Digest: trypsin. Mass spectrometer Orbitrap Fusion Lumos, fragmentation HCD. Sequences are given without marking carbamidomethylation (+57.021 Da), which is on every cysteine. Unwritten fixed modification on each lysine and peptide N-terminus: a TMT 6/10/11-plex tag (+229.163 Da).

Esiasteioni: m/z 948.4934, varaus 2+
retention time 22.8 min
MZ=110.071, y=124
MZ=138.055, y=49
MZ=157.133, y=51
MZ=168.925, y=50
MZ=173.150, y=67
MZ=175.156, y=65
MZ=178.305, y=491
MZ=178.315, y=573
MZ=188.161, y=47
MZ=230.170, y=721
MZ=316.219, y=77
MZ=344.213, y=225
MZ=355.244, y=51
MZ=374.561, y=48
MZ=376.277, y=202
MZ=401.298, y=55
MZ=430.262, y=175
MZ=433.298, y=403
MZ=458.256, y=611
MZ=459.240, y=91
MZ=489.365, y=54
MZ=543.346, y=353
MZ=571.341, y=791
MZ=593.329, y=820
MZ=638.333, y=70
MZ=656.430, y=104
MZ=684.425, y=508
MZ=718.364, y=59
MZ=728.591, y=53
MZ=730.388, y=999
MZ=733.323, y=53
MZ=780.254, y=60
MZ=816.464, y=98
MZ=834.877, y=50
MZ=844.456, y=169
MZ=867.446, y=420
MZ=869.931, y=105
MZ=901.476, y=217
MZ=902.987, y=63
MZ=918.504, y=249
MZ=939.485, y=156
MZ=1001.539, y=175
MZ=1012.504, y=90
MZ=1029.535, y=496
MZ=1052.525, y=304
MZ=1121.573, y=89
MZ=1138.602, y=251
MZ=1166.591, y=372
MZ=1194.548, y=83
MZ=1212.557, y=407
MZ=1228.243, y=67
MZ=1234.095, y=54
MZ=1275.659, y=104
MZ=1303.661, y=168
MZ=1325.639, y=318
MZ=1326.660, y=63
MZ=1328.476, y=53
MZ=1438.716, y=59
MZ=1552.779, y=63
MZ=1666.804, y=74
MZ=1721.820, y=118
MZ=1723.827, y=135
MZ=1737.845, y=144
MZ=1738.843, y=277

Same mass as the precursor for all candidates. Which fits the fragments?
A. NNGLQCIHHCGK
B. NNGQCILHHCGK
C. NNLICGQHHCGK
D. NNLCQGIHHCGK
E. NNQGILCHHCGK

C: NNLICGQHHCGK.

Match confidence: 99%
Fragment assignments: 376.277 y(1) | 433.298 y(2) | 593.329 y(3) | 730.388 y(4) | 867.446 y(5) | 1052.525 y(7) | 1212.557 y(8) | 1325.639 y(9) | 1438.716 y(10) | 1552.779 y(11) | 344.213 b(1) | 458.256 b(2) | 571.341 b(3) | 684.425 b(4) | 844.456 b(5) | 901.476 b(6) | 1029.535 b(7) | 1166.591 b(8) | 1303.661 b(9) | 1012.504 b(7)-17 | 316.219 a(1) | 430.262 a(2) | 543.346 a(3) | 656.430 a(4) | 816.464 a(5) | 1001.539 a(7) | 1138.602 a(8) | 1275.659 a(9) | 939.485 p-18^2 | 110.071 imm(H) | 230.170 whole tag